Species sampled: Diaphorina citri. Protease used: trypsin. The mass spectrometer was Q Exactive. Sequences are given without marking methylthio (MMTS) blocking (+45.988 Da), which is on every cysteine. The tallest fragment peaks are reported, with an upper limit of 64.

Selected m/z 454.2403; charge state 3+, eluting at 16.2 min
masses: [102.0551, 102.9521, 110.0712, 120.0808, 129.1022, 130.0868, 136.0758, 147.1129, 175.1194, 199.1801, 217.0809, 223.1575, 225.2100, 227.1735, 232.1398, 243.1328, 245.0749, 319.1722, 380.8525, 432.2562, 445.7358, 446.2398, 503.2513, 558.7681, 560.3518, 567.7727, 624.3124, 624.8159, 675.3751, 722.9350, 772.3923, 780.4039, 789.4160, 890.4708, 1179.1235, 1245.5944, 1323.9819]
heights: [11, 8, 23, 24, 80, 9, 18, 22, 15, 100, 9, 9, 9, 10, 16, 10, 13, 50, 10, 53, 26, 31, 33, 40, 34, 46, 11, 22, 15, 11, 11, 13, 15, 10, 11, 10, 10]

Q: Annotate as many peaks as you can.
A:
102.0551	imm. E
175.1194	y1
199.1801	a2
217.0809	int(DT)
227.1735	b2
232.1398	y2
243.1328	int(IE)
245.0749	int(ED)
319.1722	y3
432.2562	y4
445.7358	y8++
503.2513	y9++
558.7681	y10-H2O++
560.3518	y5
567.7727	y10++
624.3124	y11++
675.3751	y6
772.3923	y7-NH3
789.4160	y7
890.4708	y8

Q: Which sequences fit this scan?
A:
1. IIEDTNDKLSGR (99%)

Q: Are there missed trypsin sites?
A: After K8; 1 in total.

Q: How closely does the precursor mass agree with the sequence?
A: From the calculated m/z, 454.2404, an error of -0.2 ppm follows.

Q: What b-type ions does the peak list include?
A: b2.

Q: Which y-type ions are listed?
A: y1, y2, y3, y4, y5, y6, y7, y8, y9, y10 and y11.